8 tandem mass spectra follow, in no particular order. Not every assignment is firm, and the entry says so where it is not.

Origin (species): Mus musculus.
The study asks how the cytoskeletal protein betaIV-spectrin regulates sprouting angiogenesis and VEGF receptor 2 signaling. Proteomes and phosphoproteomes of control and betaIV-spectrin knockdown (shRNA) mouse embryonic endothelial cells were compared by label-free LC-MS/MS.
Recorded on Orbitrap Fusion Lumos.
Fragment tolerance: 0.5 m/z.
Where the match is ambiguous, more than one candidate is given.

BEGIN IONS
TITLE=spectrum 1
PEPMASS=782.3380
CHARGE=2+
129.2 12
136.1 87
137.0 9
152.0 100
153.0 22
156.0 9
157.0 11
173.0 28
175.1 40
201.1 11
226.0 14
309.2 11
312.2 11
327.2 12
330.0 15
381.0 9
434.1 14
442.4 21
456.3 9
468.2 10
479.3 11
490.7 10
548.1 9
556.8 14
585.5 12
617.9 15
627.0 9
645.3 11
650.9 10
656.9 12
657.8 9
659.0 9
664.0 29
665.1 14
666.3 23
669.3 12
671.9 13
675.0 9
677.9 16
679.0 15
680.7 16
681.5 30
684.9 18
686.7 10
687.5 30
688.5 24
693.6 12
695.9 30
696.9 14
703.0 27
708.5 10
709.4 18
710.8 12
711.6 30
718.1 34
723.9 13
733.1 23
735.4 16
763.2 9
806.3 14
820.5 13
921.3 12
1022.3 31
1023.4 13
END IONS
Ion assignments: 175.1 -> y1, 1022.3 -> y10-H3PO4, 735.4 -> y7-H3PO4, 806.3 -> y8-H3PO4, 1023.4 -> y10-H3PO4 iso1, 129.2 -> a2, 921.3 -> y9-H3PO4, 327.2 -> b4-H2O, 157.0 -> b2
Assignment: GVSTVTDAASGT[+79.9663]FDR
Match confidence: leaning, 70%
Other contenders: GVSTVTDAAS[+79.9663]GTFDR (doubtful, 25%)

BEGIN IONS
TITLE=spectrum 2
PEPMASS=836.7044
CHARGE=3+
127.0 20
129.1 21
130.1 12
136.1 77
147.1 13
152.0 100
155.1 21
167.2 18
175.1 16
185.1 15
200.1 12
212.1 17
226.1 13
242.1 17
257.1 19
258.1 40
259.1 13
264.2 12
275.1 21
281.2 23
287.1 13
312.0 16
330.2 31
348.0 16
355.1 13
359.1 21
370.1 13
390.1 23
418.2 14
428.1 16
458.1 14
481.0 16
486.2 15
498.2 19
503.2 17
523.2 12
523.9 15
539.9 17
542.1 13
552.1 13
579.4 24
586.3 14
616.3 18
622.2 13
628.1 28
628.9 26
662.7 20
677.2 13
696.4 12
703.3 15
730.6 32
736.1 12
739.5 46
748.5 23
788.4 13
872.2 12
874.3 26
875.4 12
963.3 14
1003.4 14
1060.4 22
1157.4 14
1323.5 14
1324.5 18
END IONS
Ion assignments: none
Assignment: no reliable match

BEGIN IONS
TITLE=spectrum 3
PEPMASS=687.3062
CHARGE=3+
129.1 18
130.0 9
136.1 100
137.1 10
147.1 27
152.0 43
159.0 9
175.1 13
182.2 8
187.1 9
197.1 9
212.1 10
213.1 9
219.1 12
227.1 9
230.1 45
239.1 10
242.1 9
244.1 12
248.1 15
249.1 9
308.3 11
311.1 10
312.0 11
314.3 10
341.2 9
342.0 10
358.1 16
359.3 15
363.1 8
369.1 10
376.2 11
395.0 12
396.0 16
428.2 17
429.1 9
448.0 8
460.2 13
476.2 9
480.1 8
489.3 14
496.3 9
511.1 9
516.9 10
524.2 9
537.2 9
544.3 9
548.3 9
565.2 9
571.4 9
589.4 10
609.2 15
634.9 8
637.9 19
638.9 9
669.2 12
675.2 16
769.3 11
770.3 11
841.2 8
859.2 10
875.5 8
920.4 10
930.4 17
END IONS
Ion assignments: 136.1 -> imm Y, 230.1 -> y2-H2O, 147.1 -> y1, 129.1 -> y1-H2O, 248.1 -> y2, 489.3 -> y4, 460.2 -> b7++, 376.2 -> y3, 311.1 -> b2, 516.9 -> b8++, 571.4 -> y10++, 875.5 -> y15++
Assignment: YM[+15.9949]LTHQELAS[+79.9663]DGEIQTK
Match confidence: confident, 99%
Other contenders: none found

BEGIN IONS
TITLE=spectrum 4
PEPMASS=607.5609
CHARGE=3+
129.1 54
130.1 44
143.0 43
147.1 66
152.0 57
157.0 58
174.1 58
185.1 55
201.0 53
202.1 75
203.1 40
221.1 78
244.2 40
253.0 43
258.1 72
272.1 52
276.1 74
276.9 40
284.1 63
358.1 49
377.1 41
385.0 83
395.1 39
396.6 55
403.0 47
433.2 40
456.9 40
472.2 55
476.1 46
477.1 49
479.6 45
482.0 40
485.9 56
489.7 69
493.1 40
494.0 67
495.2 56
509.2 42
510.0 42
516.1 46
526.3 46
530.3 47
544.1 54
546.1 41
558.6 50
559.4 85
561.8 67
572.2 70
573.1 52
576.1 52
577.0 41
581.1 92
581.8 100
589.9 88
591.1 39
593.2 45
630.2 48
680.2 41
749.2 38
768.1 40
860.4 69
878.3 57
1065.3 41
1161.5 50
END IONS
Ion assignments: 581.8 -> y10++, 202.1 -> b2, 276.1 -> y2, 147.1 -> y1, 174.1 -> a2, 630.2 -> y11++, 593.2 -> y5, 680.2 -> y6, 377.1 -> y3
Assignment: SNSSDAPGEES[+79.9663]SSETEK
Match confidence: leaning, 70%
Other contenders: SNSSDAPGEESS[+79.9663]SETEK (doubtful, 25%)

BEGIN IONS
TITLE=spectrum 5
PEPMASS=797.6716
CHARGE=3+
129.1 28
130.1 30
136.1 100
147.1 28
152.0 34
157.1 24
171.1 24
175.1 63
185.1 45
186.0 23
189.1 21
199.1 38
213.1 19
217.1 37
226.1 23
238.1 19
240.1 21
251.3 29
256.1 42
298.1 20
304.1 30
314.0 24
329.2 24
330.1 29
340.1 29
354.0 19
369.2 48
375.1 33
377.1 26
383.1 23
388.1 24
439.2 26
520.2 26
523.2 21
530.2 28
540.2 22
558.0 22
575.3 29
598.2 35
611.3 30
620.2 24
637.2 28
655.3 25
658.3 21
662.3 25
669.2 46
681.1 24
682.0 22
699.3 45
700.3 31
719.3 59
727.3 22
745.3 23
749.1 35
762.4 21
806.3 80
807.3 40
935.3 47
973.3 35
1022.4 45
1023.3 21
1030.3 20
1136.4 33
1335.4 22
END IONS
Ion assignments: 136.1 -> imm Y, 806.3 -> y8, 175.1 -> y1, 719.3 -> y7, 935.3 -> y9, 1022.4 -> y10, 185.1 -> b2, 256.1 -> b3, 807.3 -> y8 iso1, 375.1 -> y3, 304.1 -> y2, 575.3 -> y5, 520.2 -> b5, 662.3 -> y6, 157.1 -> a2 or y1-H2O, 745.3 -> b7, 727.3 -> b7-H2O, 1335.4 -> y13-H3PO4, 1023.3 -> y10 iso1, 238.1 -> b3-H2O
Assignment: SPAYTPQNVDS[+79.9663]ESESGSSIAER
Match confidence: tentative, 55%
Other contenders: SPAYT[+79.9663]PQNVDSESESGSSIAER (doubtful, 35%); SPAYTPQNVDSES[+79.9663]ESGSSIAER (doubtful, 5%)

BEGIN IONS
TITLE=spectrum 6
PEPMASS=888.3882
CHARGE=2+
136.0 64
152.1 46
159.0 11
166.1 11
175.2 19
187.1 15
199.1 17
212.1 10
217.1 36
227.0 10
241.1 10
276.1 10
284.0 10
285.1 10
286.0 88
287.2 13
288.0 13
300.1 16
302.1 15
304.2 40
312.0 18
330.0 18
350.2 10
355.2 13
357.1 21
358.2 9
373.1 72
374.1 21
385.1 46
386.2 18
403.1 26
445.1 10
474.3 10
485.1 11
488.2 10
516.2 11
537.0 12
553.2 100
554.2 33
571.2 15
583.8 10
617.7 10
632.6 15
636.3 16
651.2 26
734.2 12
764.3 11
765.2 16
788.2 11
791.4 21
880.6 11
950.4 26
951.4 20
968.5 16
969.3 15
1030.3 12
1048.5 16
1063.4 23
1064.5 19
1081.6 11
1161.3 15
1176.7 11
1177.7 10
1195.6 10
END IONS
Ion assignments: none
Assignment: unidentified

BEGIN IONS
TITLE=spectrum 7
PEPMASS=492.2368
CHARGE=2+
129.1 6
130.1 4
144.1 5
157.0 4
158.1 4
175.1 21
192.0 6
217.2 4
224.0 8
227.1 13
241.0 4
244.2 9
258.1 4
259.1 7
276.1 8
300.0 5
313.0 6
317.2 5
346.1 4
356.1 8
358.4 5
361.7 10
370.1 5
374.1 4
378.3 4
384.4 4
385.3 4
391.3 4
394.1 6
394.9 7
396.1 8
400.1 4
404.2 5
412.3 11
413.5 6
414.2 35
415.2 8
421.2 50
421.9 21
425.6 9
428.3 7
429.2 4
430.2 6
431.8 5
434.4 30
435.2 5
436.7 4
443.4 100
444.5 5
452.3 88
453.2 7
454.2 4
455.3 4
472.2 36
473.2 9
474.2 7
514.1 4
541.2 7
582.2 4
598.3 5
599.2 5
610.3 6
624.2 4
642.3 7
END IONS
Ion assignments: 443.4 -> parent-H3PO4++, 472.2 -> y4, 414.2 -> b4-H3PO4, 175.1 -> y1, 227.1 -> b2-NH3, 361.7 -> y6-H2O++, 473.2 -> y4 iso1, 244.2 -> b2, 276.1 -> y2, 415.2 -> b4-H3PO4 iso1, 541.2 -> y5-H3PO4, 642.3 -> y6-H3PO4, 610.3 -> b6-H3PO4, 317.2 -> a3
Assignment: SRTS[+79.9663]PVTR
Match confidence: fairly confident, 95%
Other contenders: none found

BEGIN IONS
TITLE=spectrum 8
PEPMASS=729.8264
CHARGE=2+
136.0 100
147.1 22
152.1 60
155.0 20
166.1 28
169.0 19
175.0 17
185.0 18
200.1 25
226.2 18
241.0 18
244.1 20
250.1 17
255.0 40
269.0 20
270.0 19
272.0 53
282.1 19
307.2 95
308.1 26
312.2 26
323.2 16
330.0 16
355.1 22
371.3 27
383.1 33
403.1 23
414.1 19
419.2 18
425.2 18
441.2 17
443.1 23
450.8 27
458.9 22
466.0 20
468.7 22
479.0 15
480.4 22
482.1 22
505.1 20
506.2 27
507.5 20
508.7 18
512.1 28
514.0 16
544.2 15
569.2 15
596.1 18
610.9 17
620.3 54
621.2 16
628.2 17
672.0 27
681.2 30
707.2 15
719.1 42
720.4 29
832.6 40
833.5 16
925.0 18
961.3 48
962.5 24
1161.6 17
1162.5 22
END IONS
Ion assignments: 620.3 -> y5, 272.0 -> y2, 961.3 -> y8, 719.1 -> y6, 255.0 -> y2-NH3, 832.6 -> y7, 681.2 -> parent-H3PO4++, 506.2 -> y4, 200.1 -> b2, 962.5 -> y8 iso1, 269.0 -> b3-H3PO4, 419.2 -> y3, 1161.6 -> y10-H3PO4, 175.0 -> y1, 833.5 -> y7 iso1, 621.2 -> y5 iso1
Assignment: QAS[+79.9663]MELVNSFPR
Match confidence: confident, 99%
Other contenders: none found